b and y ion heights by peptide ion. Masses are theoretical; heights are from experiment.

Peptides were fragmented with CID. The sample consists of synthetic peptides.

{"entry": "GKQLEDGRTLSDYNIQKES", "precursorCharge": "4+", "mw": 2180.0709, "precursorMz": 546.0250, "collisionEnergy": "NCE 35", "msms": [[186.124, 7, "b2"], [214.137, 1, "b4^2"], [235.092, 8, "y2"], [246.127, 15, "y4^2"], [302.669, 56, "y5^2"], [314.182, 3, "b3"], [329.174, 6, "b9^3"], [336.172, 5, "b6^2"], [359.690, 68, "y6^2"], [363.187, 79, "y3"], [427.266, 9, "b4"], [434.221, 13, "b12^3"], [441.222, 49, "y7^2"], [442.733, 10, "b8^2"], [485.248, 19, "y12^3"], [488.576, 69, "b13^3"], [491.246, 438, "y4"], [493.257, 81, "b9^2"], [498.735, 98, "y8^2"], [526.590, 218, "b14^3"], [549.799, 26, "b10^2"], [556.309, 10, "b5"], [585.611, 13, "y15^3"], [593.315, 39, "b11^2"], [598.793, 14, "y10^2"], [604.330, 124, "y5"], [623.306, 4, "y16^3"], [649.669, 66, "b17^3"], [650.828, 471, "b12^2"], [671.336, 40, "b6"], [692.683, 228, "b18^3"], [708.690, 103, "y18^3"], [718.373, 177, "y6"], [727.368, 8, "y12^2"], [728.357, 12, "b7"], [732.360, 323, "b13^2"], [755.878, 12, "y13^2"], [789.381, 999, "b14^2"], [813.392, 1, "y14^2"], [845.923, 69, "b15^2"], [881.436, 6, "y7"], [884.458, 2, "b8"], [909.953, 30, "b16^2"], [934.455, 1, "y16^2"], [974.000, 4, "b17^2"], [985.506, 1, "b9"], [1083.495, 1, "y9"], [1300.649, 1, "b12"]]}

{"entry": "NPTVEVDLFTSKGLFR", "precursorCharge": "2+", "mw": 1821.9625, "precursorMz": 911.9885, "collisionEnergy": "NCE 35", "msms": [[313.151, 44, "b3"], [322.187, 48, "y2"], [412.219, 51, "b4"], [435.271, 48, "y3"], [478.272, 25, "y8^2"], [492.293, 363, "y4"], [534.814, 20, "y9^2"], [541.262, 195, "b5"], [592.327, 38, "y10^2"], [620.388, 155, "y5"], [640.330, 155, "b6"], [666.346, 2, "b12^2"], [694.856, 4, "b13^2"], [706.383, 126, "y12^2"], [707.420, 421, "y6"], [751.398, 17, "b14^2"], [755.357, 437, "b7"], [755.917, 437, "y13^2"], [806.441, 788, "y14^2"], [808.468, 630, "y7"], [824.933, 17, "b15^2"], [854.967, 883, "y15^2"], [868.441, 124, "b8"], [955.536, 776, "y8"], [1015.509, 100, "b9"], [1068.620, 782, "y9"], [1116.557, 62, "b10"], [1183.647, 999, "y10"], [1203.589, 23, "b11"], [1282.715, 596, "y11"], [1331.684, 34, "b12"], [1388.706, 24, "b13"], [1411.758, 950, "y12"], [1501.790, 43, "b14"], [1510.826, 245, "y13"], [1611.874, 58, "y14"], [1648.858, 52, "b15"]]}

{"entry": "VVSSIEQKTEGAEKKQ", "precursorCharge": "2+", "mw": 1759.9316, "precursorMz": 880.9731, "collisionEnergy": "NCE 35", "msms": [[275.171, 40, "y2"], [286.176, 10, "b3"], [373.208, 5, "b4"], [403.266, 91, "y3"], [436.248, 2, "b8^2"], [486.292, 8, "b5"], [532.309, 34, "y4"], [551.293, 2, "b10^2"], [603.346, 19, "y5"], [615.322, 25, "b12^2"], [615.335, 25, "b6"], [638.331, 25, "y11^2"], [660.367, 108, "y6"], [694.873, 20, "y12^2"], [738.389, 44, "y13^2"], [743.393, 55, "b7"], [743.891, 55, "b14^2"], [781.905, 261, "y14^2"], [789.410, 46, "y7"], [807.938, 999, "b15^2"], [831.439, 174, "y15^2"], [890.458, 53, "y8"], [972.536, 34, "b9"], [1018.553, 77, "y9"], [1101.579, 125, "b10"], [1146.611, 48, "y10"], [1158.600, 35, "b11"], [1229.637, 52, "b12"], [1275.654, 93, "y11"], [1358.680, 112, "b13"], [1388.738, 8, "y12"], [1475.770, 5, "y13"], [1486.775, 109, "b14"], [1562.802, 19, "y14"], [1614.870, 4, "b15"]]}

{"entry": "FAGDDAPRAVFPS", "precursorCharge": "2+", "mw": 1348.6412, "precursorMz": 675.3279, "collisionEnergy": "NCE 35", "msms": [[203.103, 150, "y2"], [219.113, 18, "b2"], [276.134, 5, "b3"], [350.171, 240, "y3"], [387.219, 1, "y7^2"], [391.161, 39, "b4"], [415.693, 1, "b8^2"], [422.737, 2, "y8^2"], [449.239, 5, "y4"], [451.212, 5, "b9^2"], [480.251, 1, "y9^2"], [500.746, 34, "b10^2"], [506.188, 74, "b5"], [520.277, 4, "y5"], [537.764, 4, "y10^2"], [566.275, 27, "y11^2"], [574.280, 155, "b11^2"], [577.225, 95, "b6"], [601.794, 10, "y12^2"], [622.807, 285, "b12^2"], [773.430, 304, "y7"], [830.379, 16, "b8"], [844.468, 114, "y8"], [901.416, 24, "b9"], [959.495, 66, "y9"], [1000.485, 616, "b10"], [1074.521, 11, "y10"], [1131.543, 79, "y11"], [1147.553, 999, "b11"], [1202.580, 3, "y12"]]}

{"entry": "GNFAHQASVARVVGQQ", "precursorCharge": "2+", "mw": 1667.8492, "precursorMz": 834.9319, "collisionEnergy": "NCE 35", "msms": [[275.135, 16, "y2"], [319.140, 34, "b3"], [332.156, 37, "y3"], [390.177, 24, "b4"], [407.186, 1, "b8^2"], [431.225, 25, "y4"], [472.270, 6, "y9^2"], [492.238, 10, "b10^2"], [527.236, 201, "b5"], [530.293, 27, "y5"], [570.289, 109, "b11^2"], [619.823, 257, "b12^2"], [640.347, 258, "y12^2"], [655.295, 517, "b6"], [669.357, 999, "b13^2"], [675.865, 101, "y13^2"], [686.394, 186, "y6"], [697.868, 133, "b14^2"], [726.332, 253, "b7"], [749.400, 97, "y14^2"], [757.432, 296, "y7"], [761.897, 998, "b15^2"], [806.421, 69, "y15^2"], [813.364, 139, "b8"], [856.500, 117, "y8"], [912.432, 120, "b9"], [943.532, 448, "y9"], [983.469, 143, "b10"], [1014.569, 638, "y10"], [1139.570, 118, "b11"], [1142.628, 542, "y11"], [1238.639, 217, "b12"], [1279.687, 200, "y12"], [1337.707, 245, "b13"], [1350.724, 28, "y13"], [1394.729, 66, "b14"], [1497.792, 2, "y14"], [1522.787, 2, "b15"]]}

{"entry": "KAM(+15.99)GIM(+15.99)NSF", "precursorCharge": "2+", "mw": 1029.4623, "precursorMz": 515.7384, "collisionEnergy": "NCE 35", "msms": [[166.086, 105, "y1"], [200.139, 22, "b2"], [253.118, 80, "y2"], [259.144, 1, "b5^2"], [347.175, 103, "b3"], [367.161, 59, "y3"], [389.683, 35, "b7^2"], [404.196, 15, "b4"], [433.199, 999, "b8^2"], [517.280, 2, "b5"], [627.281, 7, "y5"], [664.316, 171, "b6"], [684.302, 72, "y6"], [778.359, 131, "b7"], [831.338, 35, "y7"], [865.391, 293, "b8"], [902.375, 2, "y8"]]}

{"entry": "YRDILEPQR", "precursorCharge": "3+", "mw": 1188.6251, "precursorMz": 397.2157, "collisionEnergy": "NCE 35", "msms": [[152.092, 1, "y2^2"], [175.119, 414, "y1"], [200.619, 999, "y3^2"], [218.103, 5, "b3^2"], [265.140, 123, "y4^2"], [274.645, 79, "b4^2"], [303.178, 149, "y2"], [320.172, 33, "b2"], [321.682, 165, "y5^2"], [331.187, 654, "b5^2"], [378.224, 36, "y6^2"], [400.230, 20, "y3"], [435.199, 37, "b3"], [444.235, 24, "b7^2"], [508.264, 18, "b8^2"], [513.788, 14, "y8^2"], [529.273, 603, "y4"], [548.283, 553, "b4"], [642.357, 25, "y5"], [661.367, 334, "b5"], [790.409, 383, "b6"]]}

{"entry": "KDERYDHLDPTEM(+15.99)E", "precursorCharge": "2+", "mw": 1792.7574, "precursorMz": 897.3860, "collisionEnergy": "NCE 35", "msms": [[295.096, 28, "y2"], [373.172, 9, "b3"], [424.138, 16, "y3"], [494.208, 3, "y8^2"], [525.186, 9, "y4"], [529.257, 11, "b8^2"], [529.273, 11, "b4"], [622.239, 603, "y5"], [633.253, 4, "y10^2"], [635.297, 7, "b10^2"], [685.820, 18, "b11^2"], [692.336, 18, "b5"], [711.304, 10, "y11^2"], [737.266, 101, "y6"], [750.342, 181, "b12^2"], [775.825, 227, "y12^2"], [807.363, 272, "b6"], [823.859, 200, "b13^2"], [833.339, 106, "y13^2"], [850.350, 22, "y7"], [944.422, 45, "b7"], [987.409, 196, "y8"], [1057.506, 148, "b8"], [1102.436, 15, "y9"], [1172.533, 999, "b9"], [1265.499, 12, "y10"], [1269.586, 5, "b10"], [1370.634, 7, "b11"], [1421.600, 14, "y11"], [1499.676, 25, "b12"], [1550.643, 27, "y12"], [1665.670, 1, "y13"]]}

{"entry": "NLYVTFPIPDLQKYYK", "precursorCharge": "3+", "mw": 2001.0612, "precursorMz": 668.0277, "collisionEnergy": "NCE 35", "msms": [[228.134, 39, "b2"], [301.171, 1, "y4^2"], [310.176, 1, "y2"], [365.200, 1, "y5^2"], [391.198, 107, "b3"], [421.742, 1, "y6^2"], [473.239, 3, "y3"], [479.256, 1, "y7^2"], [490.266, 30, "b4"], [527.782, 18, "y8^2"], [584.324, 1, "y9^2"], [591.314, 10, "b5"], [632.850, 27, "y10^2"], [706.385, 66, "y11^2"], [738.382, 7, "b6"], [756.909, 227, "y12^2"], [765.422, 1, "b13^2"], [806.443, 440, "y13^2"], [842.477, 1, "y6"], [846.953, 1, "b14^2"], [887.974, 999, "y14^2"], [928.485, 3, "b15^2"], [944.516, 2, "y15^2"], [948.519, 1, "b8"], [957.504, 1, "y7"], [1054.557, 6, "y8"], [1160.599, 1, "b10"], [1264.694, 1, "y10"]]}

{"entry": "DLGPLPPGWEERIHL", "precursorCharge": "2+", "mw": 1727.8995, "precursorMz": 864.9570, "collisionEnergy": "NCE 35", "msms": [[269.161, 43, "y2"], [286.140, 6, "b3"], [382.245, 11, "y3"], [383.193, 36, "b4"], [496.277, 104, "b5"], [520.270, 10, "y8^2"], [538.346, 42, "y4"], [568.796, 39, "y9^2"], [593.329, 25, "b6"], [617.322, 999, "y10^2"], [667.389, 54, "y5"], [673.864, 14, "y11^2"], [674.338, 21, "b12^2"], [690.382, 21, "b7"], [722.391, 143, "y12^2"], [730.880, 43, "b13^2"], [747.404, 29, "b8"], [750.902, 224, "y13^2"], [796.431, 70, "y6"], [799.410, 641, "b14^2"], [807.444, 588, "y14^2"]]}